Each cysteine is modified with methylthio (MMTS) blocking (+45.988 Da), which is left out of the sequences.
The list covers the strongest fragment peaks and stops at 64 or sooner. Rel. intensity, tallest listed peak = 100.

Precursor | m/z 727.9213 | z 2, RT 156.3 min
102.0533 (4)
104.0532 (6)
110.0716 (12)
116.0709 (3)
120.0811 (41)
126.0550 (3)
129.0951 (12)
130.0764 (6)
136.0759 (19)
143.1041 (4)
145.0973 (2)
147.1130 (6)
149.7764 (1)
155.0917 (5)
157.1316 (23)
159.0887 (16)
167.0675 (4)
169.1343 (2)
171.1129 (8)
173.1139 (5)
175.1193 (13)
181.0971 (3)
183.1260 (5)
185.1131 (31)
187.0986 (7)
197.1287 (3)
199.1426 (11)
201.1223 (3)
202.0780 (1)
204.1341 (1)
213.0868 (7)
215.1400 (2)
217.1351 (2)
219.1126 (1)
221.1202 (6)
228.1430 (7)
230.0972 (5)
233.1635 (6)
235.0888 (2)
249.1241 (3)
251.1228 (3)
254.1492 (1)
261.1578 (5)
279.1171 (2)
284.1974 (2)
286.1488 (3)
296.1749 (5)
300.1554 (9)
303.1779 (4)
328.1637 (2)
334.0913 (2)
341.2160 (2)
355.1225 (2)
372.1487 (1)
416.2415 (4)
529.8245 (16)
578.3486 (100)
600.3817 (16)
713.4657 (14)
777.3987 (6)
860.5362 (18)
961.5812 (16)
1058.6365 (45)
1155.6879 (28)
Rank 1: ALDPPTFLALLQR
Match confidence: secure
Modifications: none; Elemental formula: C68H111N17O18; Mass error: -0.9 ppm; Cleavages seen: 8 of 12; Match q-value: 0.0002; Protein match: Serpin family G member 1 (SERPING1, A0A8V1A5Q4); Location: 393-405; Residues whose order the peaks leave open: A1-D3, A9-L11
Peak assignments:
578.3486	y10^2
1058.6365	y9
120.0811	imm(F)
1155.6879	y10
157.1316	a2
860.5362	y7
529.8245	y9^2
600.3817	y5
961.5812	y8
713.4657	y6
175.1193	y1
300.1554	b3
213.0868	int. DP
233.1635	int. FL-CO
261.1578	int. FL
303.1779	y2
249.1241	int. TF
286.1488	y2-NH3

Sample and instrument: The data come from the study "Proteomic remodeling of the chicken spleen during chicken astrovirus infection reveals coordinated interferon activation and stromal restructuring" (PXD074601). The sample comes from Gallus gallus. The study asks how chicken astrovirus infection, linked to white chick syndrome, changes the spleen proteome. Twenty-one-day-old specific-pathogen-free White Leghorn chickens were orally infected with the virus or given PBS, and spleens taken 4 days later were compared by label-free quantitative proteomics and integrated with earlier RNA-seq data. Recorded for this sample: strain: specific-pathogen-free White Leghorn; material: spleen; time: 4 days post-infection. Enzyme used for proteolysis: trypsin. Instrument of acquisition: Q Exactive.